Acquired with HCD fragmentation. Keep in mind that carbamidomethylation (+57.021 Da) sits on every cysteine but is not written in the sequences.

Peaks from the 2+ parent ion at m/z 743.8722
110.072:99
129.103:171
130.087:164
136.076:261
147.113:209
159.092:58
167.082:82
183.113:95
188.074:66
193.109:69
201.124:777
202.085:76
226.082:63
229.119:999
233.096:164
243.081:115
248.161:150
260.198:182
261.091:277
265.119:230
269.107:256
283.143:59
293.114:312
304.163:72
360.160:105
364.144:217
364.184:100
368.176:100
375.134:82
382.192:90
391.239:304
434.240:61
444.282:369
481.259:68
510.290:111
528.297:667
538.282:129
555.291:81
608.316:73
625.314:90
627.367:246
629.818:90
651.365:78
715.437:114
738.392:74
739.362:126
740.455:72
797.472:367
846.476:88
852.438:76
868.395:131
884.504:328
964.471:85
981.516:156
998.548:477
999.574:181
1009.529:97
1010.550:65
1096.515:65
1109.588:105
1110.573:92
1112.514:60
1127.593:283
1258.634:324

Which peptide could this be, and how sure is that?
VEMENSGLVHMLK, probability 99%

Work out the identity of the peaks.
110.072 (H immonium); 129.103 (y1-H2O); 130.087 (y1-NH3); 147.113 (y1); 201.124 (a2); 229.119 (b2); 233.096 (int. EM-CO); 243.081 (int. EM-H2O); 260.198 (y2); 261.091 (int. EM); 269.107 (int. HM); 360.160 (b3); 368.176 (int. VHM); 375.134 (int. MEN); 382.192 (int. HML); 391.239 (y3); 434.240 (y8-NH3^2+); 481.259 (int. LVHM); 510.290 (y4-H2O); 528.297 (y4); 555.291 (y10-H2O^2+); 627.367 (y5); 629.818 (y11^2+); 740.455 (y6); 797.472 (y7); 884.504 (y8); 981.516 (y9-NH3); 998.548 (y9); 1096.515 (b10); 1109.588 (y10-H2O); 1110.573 (y10-NH3); 1127.593 (y10); 1258.634 (y11)

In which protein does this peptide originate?
Cullin-3 (CUL3, Q13618), residues 277 to 289.

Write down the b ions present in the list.
b2, b3 and b10.